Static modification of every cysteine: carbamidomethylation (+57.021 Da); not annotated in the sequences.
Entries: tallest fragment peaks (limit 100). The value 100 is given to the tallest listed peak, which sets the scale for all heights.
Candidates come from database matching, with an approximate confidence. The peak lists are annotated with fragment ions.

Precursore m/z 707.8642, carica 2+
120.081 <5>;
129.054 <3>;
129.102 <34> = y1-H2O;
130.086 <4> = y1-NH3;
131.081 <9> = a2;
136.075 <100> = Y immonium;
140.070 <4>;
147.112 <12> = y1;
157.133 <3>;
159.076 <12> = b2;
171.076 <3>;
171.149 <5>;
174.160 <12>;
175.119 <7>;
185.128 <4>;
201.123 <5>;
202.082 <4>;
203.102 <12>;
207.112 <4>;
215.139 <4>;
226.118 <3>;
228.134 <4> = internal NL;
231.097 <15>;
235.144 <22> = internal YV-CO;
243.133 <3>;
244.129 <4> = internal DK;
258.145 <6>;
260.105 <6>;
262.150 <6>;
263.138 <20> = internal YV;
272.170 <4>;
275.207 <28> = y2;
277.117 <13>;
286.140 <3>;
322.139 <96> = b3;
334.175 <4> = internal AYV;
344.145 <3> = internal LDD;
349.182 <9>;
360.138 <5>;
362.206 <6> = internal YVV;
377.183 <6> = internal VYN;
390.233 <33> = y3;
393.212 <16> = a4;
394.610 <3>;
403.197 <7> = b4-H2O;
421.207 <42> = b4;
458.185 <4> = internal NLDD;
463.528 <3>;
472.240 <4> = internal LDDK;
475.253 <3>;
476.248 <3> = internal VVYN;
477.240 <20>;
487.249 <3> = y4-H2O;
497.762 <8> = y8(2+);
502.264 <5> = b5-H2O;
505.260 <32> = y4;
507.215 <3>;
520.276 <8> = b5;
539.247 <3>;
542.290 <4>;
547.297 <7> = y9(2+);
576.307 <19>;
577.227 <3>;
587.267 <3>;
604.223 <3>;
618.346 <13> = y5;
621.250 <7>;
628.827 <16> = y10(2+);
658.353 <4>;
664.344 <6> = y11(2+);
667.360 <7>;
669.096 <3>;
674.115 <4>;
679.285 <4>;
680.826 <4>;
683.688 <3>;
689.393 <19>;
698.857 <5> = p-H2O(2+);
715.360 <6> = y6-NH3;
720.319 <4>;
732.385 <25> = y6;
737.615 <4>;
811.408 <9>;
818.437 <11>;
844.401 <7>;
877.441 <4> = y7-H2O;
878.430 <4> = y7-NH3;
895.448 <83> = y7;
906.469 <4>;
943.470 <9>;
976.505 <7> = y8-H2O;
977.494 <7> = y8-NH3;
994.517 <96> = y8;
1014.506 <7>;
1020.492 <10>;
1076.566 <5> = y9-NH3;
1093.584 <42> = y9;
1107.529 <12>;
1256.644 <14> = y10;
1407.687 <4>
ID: SAYVVYNLDDKK, probability 99%
Theoretical neutral mass: 1413.7140 Da | Precursor error: -0.1 ppm | Intensity explained: 71% | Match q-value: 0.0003 | Order taken from the database: none

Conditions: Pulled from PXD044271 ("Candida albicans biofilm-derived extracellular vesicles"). Species: Candida albicans. Sample details: strain: SC5314; material: biofilm-derived extracellular vesicles; medium: RPMI 1640 with HEPES; time: 48 h biofilm growth. The peptides result from digestion with trypsin. The instrument was Q Exactive HF.